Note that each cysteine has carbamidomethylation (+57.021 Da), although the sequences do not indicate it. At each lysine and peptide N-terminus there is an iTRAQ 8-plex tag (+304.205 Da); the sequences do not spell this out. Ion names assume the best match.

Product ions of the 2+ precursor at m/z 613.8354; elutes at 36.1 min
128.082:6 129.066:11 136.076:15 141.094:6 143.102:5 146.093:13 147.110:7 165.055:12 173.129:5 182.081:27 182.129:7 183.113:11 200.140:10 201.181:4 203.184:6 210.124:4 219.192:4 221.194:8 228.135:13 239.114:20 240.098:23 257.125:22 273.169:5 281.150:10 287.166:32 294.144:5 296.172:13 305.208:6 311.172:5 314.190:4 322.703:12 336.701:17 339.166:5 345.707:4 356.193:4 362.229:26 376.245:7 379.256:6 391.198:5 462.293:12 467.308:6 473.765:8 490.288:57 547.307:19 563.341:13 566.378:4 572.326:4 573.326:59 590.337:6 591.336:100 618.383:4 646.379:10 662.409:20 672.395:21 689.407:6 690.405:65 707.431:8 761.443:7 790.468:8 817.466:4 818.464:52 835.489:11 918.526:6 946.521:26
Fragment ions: 136.076 imm Y, 182.081 y1, 200.140 int(VQ-CO), 228.135 int(VQ), 257.125 int(QQ), 281.150 y2, 356.193 int(VQQ), 362.229 b1, 391.198 y3-H2O, 462.293 a2, 490.288 b2, 563.341 a3, 573.326 b3-H2O, 591.336 b3, 662.409 a4, 672.395 b4-H2O, 690.405 b4, 790.468 a5, 818.464 b5, 918.526 a6, 946.521 b6
Best hit: GQTVQQVY
Match confidence: 0.99
Modified residues: only the fixed ones | Elemental formula: C47[13C]7H87N14[15N]O17 | Calculated mass: 1225.6610 Da | Precursor mass error: -3.8 ppm | Explained intensity: 61% | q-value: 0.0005 | Observed mass: 1225.656 Da | Specificity: one end was not made by the enzyme | Residues the ladder does not order: none

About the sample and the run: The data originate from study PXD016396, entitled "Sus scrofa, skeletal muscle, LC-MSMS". Taxonomy: Sus scrofa domesticus. Sample details: run type: fraction series; strain: Duroc x Landrace x Large White crossbred; material: longissimus dorsi skeletal muscle; multiplexed diets: control (1.31% lysine), lysine deficiency (0.83% lysine), lysine rescue, pooled reference; fraction: 10. The enzyme used for digestion was trypsin. Spectra were acquired by HCD fragmentation; the instrument was Orbitrap Fusion.